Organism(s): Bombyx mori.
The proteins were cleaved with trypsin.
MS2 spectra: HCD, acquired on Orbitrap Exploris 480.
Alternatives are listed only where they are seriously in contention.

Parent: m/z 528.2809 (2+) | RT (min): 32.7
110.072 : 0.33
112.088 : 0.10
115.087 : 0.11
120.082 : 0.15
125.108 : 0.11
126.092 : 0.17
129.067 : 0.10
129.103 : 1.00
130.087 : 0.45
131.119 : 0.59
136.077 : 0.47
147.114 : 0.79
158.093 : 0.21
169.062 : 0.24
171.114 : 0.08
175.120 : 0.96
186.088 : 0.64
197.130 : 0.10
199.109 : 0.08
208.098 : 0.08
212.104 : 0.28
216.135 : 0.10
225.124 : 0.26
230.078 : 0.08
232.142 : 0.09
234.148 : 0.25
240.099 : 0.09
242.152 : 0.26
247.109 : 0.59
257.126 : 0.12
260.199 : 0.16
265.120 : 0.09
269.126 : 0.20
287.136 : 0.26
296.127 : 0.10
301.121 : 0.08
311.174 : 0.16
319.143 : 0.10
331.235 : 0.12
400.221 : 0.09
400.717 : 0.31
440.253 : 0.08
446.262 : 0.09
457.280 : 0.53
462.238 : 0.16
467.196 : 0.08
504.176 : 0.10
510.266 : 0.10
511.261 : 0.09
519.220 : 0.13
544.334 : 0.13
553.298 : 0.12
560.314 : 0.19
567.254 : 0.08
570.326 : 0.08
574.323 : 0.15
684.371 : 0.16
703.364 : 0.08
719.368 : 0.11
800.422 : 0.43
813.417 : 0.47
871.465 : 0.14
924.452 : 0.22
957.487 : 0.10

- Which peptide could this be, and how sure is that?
  GQAPQAENLK
Estimated probability: 0.98

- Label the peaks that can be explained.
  [(147.114, "y1"), (260.199, "y2"), (574.323, "y5"), (400.221, "y7++"), (186.088, "b2"), (257.126, "b3"), (129.103, "y1-H2O"), (130.087, "y1-NH3"), (684.371, "y6-H2O"), (169.062, "b2-NH3"), (240.099, "b3-NH3"), (158.093, "a2")]

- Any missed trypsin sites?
  Missed cleavages: none.

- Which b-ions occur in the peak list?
  b2 and b3.